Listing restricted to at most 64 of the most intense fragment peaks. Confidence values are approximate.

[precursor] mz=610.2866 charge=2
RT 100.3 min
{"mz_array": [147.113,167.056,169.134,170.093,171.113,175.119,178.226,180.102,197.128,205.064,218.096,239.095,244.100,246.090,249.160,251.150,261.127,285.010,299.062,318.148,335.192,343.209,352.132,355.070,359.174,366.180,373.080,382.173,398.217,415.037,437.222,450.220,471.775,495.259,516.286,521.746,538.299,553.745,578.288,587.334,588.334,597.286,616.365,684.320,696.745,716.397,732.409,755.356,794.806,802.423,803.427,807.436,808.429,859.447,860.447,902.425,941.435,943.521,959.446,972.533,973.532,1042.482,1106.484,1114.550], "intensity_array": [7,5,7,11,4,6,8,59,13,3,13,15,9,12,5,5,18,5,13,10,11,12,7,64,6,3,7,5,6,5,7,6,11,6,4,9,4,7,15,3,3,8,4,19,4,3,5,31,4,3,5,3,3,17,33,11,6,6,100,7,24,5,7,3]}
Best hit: LM[Oxidation]GFASFDSTK
Conf.: confident, 99%
Not ruled out: n/a
Molecular formula: C54H82N12O18S
Cleavages seen: 9 of 10
Protein: U4/U6.U5 small nuclear ribonucleoprotein 27 kDa protein (Snrnp27, Q8K194)
Taxon: Mus musculus
Assignments: 147.113 -> y1, 197.128 -> b2-CH4SO, 261.127 -> b2, 318.148 -> b3, 335.192 -> y3, 352.132 -> int(M[Oxidation]GF), 450.220 -> y4, 521.746 -> y10-CH4SO^2, 553.745 -> y10^2, 578.288 -> prec-CH4SO^2, 597.286 -> y5, 684.320 -> y6, 755.356 -> y7, 902.425 -> y8, 941.435 -> y9-H2O, 959.446 -> y9, 1042.482 -> y10-CH4SO, 1106.484 -> y10
Likely co-fragmented peptide: NMLGSQMLPAR/2 at m/z 609.31, with 175.119 -> y1, 246.090 -> b2, 343.209 -> y3, 359.174 -> b3, 587.334 -> y5, 802.423 -> y7, 859.447 -> y8, 972.533 -> y9

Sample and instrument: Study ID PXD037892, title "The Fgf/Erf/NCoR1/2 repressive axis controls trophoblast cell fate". Organism: Mus musculus. Sample conditions: strain: TSGFP trophoblast stem cell line; material: trophoblast stem cells; genotype: Tbl1x-3xFlag overexpression; treatment: PD0325901; dose: 3 µM; extract: anti-FLAG co-immunoprecipitation of nuclear extract, on-bead digest; method: Orbitrap Fusion Lumos. The protease here was trypsin. Fragmented by HCD.